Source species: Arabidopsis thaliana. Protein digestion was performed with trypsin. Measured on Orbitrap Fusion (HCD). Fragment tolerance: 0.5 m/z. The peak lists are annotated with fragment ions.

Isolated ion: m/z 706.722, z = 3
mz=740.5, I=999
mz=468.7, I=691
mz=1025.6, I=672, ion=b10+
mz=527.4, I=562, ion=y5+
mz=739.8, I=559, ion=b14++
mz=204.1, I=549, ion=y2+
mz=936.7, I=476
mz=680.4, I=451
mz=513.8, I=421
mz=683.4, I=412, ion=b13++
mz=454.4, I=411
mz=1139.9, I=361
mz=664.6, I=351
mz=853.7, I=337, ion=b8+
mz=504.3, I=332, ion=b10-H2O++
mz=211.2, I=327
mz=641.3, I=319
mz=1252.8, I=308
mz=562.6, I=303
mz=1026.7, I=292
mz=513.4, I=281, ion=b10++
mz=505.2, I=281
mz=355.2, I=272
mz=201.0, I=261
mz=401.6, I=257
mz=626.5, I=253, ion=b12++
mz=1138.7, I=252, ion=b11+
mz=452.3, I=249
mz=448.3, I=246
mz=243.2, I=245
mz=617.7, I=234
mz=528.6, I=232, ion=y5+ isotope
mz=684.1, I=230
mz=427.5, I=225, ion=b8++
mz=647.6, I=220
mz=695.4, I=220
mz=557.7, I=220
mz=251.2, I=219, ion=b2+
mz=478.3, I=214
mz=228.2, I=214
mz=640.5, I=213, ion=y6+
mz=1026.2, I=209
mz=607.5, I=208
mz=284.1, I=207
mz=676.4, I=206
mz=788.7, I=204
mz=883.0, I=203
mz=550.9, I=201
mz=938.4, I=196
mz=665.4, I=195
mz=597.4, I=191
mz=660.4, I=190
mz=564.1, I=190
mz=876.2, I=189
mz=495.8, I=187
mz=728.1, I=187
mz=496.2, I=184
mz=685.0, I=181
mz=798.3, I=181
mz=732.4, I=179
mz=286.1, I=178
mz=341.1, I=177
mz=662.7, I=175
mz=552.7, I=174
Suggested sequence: IHSENTGNTAILNLLPLLQG
P(correct): 90%
Matched intensity: 27%
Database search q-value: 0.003
Observed mass: 2117.144 Da